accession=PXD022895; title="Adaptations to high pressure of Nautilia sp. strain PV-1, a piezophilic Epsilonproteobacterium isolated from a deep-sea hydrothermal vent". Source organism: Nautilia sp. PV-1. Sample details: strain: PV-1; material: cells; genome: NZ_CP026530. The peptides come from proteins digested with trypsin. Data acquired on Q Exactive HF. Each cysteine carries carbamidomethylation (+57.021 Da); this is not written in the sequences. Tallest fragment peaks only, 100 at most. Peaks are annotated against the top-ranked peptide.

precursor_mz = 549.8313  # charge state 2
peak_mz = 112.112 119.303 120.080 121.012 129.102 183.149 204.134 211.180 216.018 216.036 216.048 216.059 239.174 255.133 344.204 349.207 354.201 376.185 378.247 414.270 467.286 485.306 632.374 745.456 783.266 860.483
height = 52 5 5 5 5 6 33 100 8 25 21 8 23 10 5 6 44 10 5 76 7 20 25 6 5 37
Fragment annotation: 120.08 is imm. F, 129.10 is y1-H2O, 204.13 is y2, 211.18 is a2, 239.17 is b2, 354.20 is b3, 376.19 is internal DLF, 414.27 is y4, 467.29 is b4, 485.31 is y5, 632.37 is y6, 745.46 is y7, 860.48 is y8
Candidate: (+26)-VLDLFAPIGK
Match confidence: 85%
Other possibilities: none found
Modified residues: an acetaldehyde adduct on the N-terminus
Explained intensity: 71%
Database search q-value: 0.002
Observed mass: 1097.648 Da